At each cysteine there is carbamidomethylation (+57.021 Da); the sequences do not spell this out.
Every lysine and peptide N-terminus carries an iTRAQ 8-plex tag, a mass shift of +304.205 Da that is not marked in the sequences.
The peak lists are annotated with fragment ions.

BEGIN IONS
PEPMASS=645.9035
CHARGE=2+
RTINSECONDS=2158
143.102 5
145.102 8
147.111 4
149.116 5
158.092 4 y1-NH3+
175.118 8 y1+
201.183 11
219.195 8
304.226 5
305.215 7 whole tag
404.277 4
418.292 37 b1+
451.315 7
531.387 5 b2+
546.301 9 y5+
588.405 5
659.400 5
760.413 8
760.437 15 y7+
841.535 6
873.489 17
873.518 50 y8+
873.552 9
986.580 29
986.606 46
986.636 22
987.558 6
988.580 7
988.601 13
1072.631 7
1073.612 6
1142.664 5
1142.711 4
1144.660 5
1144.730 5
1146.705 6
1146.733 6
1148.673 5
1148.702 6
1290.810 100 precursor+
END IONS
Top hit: ILTLSQVGR
Confidence in the match: 95%
Modifications: only the fixed ones
Calculated mass: 1289.7974 Da
Mass error: -3.8 ppm
Bonds covered: 4 of 8
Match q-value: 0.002
Organism: Felis catus
Measured neutral mass: 1289.792 Da
Stretches of unproven order: T3-L4, S5-G8

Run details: Sampled organism(s): Felis catus. Sample details: time: 7 days post-infection. The protein sample was treated with trypsin for digestion. Acquired on TripleTOF 5600.